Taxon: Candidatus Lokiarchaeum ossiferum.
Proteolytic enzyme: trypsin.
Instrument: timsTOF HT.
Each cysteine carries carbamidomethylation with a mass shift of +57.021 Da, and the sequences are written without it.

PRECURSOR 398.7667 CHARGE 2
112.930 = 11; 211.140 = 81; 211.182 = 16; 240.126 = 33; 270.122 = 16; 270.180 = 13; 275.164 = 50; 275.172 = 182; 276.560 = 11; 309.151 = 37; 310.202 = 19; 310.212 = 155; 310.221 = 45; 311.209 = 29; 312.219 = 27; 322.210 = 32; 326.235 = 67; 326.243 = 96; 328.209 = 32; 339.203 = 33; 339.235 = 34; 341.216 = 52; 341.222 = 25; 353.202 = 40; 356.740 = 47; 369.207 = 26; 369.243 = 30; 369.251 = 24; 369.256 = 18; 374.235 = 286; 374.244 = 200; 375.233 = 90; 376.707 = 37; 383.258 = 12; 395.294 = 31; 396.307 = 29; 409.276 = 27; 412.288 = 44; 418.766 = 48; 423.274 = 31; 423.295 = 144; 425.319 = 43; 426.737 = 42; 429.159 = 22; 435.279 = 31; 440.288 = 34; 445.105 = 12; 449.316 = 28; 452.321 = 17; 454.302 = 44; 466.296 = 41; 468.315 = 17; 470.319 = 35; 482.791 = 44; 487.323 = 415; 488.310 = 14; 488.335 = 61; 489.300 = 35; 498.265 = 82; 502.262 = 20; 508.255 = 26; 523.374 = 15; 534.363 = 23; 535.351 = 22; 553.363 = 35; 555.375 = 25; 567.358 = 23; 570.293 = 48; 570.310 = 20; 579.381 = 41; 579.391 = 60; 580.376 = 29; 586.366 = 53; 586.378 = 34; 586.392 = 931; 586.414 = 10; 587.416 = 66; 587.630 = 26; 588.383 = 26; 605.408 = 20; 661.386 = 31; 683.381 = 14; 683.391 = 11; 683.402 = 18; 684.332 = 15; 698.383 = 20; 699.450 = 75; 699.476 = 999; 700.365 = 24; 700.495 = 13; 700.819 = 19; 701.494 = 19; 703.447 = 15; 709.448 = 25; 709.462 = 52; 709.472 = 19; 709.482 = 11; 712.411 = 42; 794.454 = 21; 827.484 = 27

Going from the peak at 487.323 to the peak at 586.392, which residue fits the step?
The gap amounts to 99.069; the matching residue is valine (V) at residue mass 99.068.

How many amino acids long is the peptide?
The peptide has 8 residues.

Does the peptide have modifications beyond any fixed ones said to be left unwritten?
Nope.

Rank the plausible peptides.
PLVIVGAK (99%)

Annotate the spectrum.
b2: 211.14
internal IVG: 270.18
y3: 275.17
b3: 310.21
internal LVI: 326.24
internal IVGA: 341.22
internal VIVG: 369.25
y4: 374.24
b4: 423.30
y5: 487.32
b6: 579.39
y6: 586.39
y7: 699.48

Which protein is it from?
Methionine aminopeptidase (NEF87_004454, A0ABY6I018), residues 63 to 70.

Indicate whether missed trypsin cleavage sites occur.
Missed sites: 0.